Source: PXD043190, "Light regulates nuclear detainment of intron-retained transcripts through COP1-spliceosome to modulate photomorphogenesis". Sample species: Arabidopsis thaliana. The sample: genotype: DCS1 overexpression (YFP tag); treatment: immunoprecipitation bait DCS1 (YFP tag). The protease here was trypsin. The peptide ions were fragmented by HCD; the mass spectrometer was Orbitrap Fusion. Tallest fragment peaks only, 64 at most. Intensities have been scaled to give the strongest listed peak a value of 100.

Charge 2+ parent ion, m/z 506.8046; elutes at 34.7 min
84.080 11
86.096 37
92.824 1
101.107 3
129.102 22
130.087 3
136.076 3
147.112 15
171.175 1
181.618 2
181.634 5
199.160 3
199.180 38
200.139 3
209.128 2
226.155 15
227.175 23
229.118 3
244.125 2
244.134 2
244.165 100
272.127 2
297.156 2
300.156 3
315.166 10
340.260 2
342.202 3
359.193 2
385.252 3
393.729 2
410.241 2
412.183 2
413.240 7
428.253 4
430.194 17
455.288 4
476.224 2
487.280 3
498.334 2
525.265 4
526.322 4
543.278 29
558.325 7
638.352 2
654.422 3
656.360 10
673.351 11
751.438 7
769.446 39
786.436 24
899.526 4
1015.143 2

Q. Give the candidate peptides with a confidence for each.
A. LLLDAKDPK
Chance of being right: 99%

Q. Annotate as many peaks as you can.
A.
84.080: immonium K-NH3
86.096: immonium L/I
101.107: immonium K
129.102: y1-H2O
130.087: y1-NH3
147.112: y1
199.180: a2
200.139: internal AK
226.155: y2-H2O
227.175: b2
229.118: internal LD
244.165: y2
300.156: internal LDA
315.166: internal DAK
340.260: b3
342.202: internal LLD
359.193: y3
413.240: internal LLDA
428.253: internal LDAK
430.194: internal DAKD
455.288: b4
526.322: b5
558.325: y5
654.422: b6
673.351: y6
751.438: b7-H2O
769.446: b7
786.436: y7
899.526: y8

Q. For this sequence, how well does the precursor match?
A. A theoretical m/z of 506.8055 puts the error at -1.8 ppm.